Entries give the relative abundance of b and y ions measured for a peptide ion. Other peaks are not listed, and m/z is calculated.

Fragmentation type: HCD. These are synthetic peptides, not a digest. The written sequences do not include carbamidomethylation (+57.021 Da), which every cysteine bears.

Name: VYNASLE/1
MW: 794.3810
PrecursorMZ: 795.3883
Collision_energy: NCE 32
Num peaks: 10
148.060 10 y1
261.145 18 y2
263.139 57 b2
348.177 7 y3
377.182 100 b3
448.219 30 b4
533.257 2 y5
535.251 11 b5
648.335 4 b6
696.320 1 y6

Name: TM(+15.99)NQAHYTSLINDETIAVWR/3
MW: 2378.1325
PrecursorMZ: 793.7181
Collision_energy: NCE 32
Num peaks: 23
175.119 29 y1
249.090 13 b2
361.198 32 y2
460.267 27 y3
482.203 7 b8^2+
491.192 4 b4
525.719 18 b9^2+
531.304 80 y4
582.261 14 b10^2+
644.388 54 y5
695.825 5 b12^2+
699.288 7 b6
745.436 73 y6
753.338 4 b13^2+
862.351 12 b7
874.478 52 y7
963.399 7 b8
989.505 46 y8
1050.431 19 b9
1103.548 100 y9
1163.515 33 b10
1216.632 16 y10
1276.599 17 b11

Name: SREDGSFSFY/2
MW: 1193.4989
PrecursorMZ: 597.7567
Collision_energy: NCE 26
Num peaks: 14
182.081 86 y1
329.150 57 y2
373.183 1 b3
390.170 2 b7^2+
416.182 9 y3
433.686 10 b8^2+
488.210 5 b4
507.220 5 b9^2+
545.231 3 b5
563.250 2 y4
632.263 11 b6
779.332 38 b7
866.364 100 b8
1013.432 96 b9

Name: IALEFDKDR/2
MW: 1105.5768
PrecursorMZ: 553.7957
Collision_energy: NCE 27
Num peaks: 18
175.119 13 y1
185.128 51 b2
290.146 3 y2
298.213 13 b3
340.672 4 y5^2+
405.193 11 y6^2+
418.241 15 y3
427.255 7 b4
461.735 100 y7^2+
497.254 78 y8^2+
533.268 15 y4
574.324 1 b5
680.336 47 y5
689.350 3 b6
809.379 48 y6
922.463 48 y7
932.472 6 b8
993.500 17 y8

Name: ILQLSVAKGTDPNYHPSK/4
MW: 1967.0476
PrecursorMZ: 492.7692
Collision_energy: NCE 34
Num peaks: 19
147.113 42 y1
227.175 29 b2
234.145 22 y2
331.198 100 y3
355.234 8 b3
421.711 69 y7^2+
468.257 17 y4
622.307 24 y11^2+
657.826 26 y12^2+
707.360 20 y13^2+
745.363 19 y6
750.876 56 y14^2+
807.418 38 y15^2+
842.416 82 y7
871.447 8 y16^2+
957.442 9 y8
1058.490 6 y9
1115.512 35 y10
1243.607 6 y11

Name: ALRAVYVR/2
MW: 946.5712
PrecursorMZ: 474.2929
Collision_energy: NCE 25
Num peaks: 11
175.119 100 y1
185.128 12 b2
341.230 13 b3
382.232 5 y6^2+
412.267 3 b4
437.251 13 y3
511.335 14 b5
536.319 13 y4
607.356 39 y5
674.398 46 b6
773.467 71 b7

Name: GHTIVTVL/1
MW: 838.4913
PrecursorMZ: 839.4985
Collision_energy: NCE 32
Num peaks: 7
195.088 48 b2
296.135 100 b3
332.218 4 y3
409.219 52 b4
508.288 42 b5
609.336 21 b6
708.404 7 b7

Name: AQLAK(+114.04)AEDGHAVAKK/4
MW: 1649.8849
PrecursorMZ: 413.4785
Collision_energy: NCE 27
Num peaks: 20
147.113 35 y1
200.103 97 b2
275.208 11 y2
313.187 17 b3
327.208 8 y6^2+
346.245 13 y3
355.719 34 y7^2+
384.224 10 b4
413.233 76 y8^2+
413.725 22 b7^2+
423.230 17 y11^3+
445.313 14 y4
446.909 48 y12^3+
477.754 31 y9^2+
484.604 70 y13^3+
502.267 9 b14^3+
513.272 100 y10^2+
516.350 21 y5
634.341 41 y11^2+
669.860 33 y12^2+

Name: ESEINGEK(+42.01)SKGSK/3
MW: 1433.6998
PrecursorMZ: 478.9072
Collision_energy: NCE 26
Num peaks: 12
147.113 3 y1
217.082 4 b2
234.145 1 y2
291.166 4 y3
338.703 4 y6^2+
431.735 39 y8^2+
488.757 100 y9^2+
545.299 44 y10^2+
609.820 24 y11^2+
653.336 13 y12^2+
676.399 3 y6
862.463 3 y8

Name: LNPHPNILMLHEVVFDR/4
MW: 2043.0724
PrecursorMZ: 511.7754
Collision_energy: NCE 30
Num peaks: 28
175.119 15 y1
228.134 23 b2
290.146 2 y2
325.187 14 b3
437.214 9 y3
451.230 24 y7^2+
462.246 4 b4
507.772 5 y8^2+
528.285 7 y13^3+
536.283 14 y4
559.299 1 b5
573.292 14 y9^2+
573.971 36 y14^3+
606.322 22 y15^3+
629.834 12 y10^2+
635.351 20 y5
644.337 6 y16^3+
686.376 6 y11^2+
705.372 2 b12^2+
743.398 8 y12^2+
764.394 29 y6
786.426 2 b7
791.924 100 y13^2+
860.454 4 y14^2+
901.453 23 y7
1014.537 13 y8
1145.577 10 y9
1258.661 6 y10

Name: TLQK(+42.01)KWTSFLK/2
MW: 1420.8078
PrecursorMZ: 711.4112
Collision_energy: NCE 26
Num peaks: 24
147.113 30 y1
215.139 21 b2
260.197 22 y2
343.198 14 b3
407.265 10 y3
494.297 21 y4
508.282 4 b8^2+
513.303 32 b4
540.316 10 y8^2+
581.816 9 b9^2+
595.345 77 y5
604.345 100 y9^2+
638.358 8 b10^2+
641.398 8 b5
660.887 31 y10^2+
781.424 63 y6
827.477 14 b6
909.519 49 y7
928.525 13 b7
1015.557 9 b8
1079.625 49 y8
1162.625 16 b9
1207.683 36 y9
1275.710 22 b10

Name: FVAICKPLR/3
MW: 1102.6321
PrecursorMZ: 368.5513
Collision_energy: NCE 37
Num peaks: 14
175.119 44 y1
193.132 3 y3^2+
247.144 10 b2
257.179 1 y4^2+
288.203 7 y2
318.181 4 b3
337.194 18 y5^2+
385.256 100 y3
393.736 4 y6^2+
429.255 3 y7^2+
513.351 41 y4
673.381 100 y5
786.465 14 y6
857.503 7 y7